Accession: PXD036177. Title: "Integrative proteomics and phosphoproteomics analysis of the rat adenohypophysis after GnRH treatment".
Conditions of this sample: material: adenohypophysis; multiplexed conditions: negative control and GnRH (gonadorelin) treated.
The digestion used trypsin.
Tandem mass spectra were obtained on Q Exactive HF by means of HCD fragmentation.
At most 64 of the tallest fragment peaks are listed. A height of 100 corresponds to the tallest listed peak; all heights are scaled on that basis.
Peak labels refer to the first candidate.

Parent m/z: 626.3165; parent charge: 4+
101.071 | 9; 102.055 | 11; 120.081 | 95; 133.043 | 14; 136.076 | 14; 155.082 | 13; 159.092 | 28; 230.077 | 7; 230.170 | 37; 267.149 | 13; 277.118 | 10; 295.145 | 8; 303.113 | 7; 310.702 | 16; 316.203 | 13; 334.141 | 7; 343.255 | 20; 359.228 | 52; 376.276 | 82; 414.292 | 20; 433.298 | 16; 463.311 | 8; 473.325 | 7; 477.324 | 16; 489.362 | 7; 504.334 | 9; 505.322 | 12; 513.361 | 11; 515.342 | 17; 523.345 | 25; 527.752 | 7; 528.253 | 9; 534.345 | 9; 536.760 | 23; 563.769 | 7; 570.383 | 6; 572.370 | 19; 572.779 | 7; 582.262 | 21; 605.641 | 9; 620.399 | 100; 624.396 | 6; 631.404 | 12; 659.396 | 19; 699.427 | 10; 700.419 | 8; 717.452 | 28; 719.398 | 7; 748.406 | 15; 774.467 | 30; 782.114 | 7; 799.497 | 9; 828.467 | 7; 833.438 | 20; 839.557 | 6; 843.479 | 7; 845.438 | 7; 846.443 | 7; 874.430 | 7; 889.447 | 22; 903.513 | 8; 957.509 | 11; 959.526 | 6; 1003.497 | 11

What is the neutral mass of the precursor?
In daltons, 2501.237, from (m/z − 1.00728) × 4.

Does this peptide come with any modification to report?
The answer is yes: a TMT 6/10/11-plex tag on the N-terminus, carbamidomethylation on C9 and a TMT 6/10/11-plex tag on K19.

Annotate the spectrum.
102.055 → imm E
120.081 → imm F
133.043 → imm C(cam)
155.082 → internal GP
230.077 → internal DN
230.170 → cleaved tag
267.149 → internal FF-CO
277.118 → internal FE
295.145 → internal FF
303.113 → internal C(cam)AA
310.702 → y3++
334.141 → internal FEG
343.255 → b1
359.228 → y4++
376.276 → y1
414.292 → b2
515.342 → b3
523.345 → y2
620.399 → y3
659.396 → b5
700.419 → y4-NH3
717.452 → y4
774.467 → y5
889.447 → b7
903.513 → y6
1003.497 → b8

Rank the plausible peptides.
  (tmt)-LATGSDDNC(cam)AAFFEGPPFK(tmt) (prob. 0.99)

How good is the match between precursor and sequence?
Calculated m/z 626.3148 implies an error of +2.6 ppm.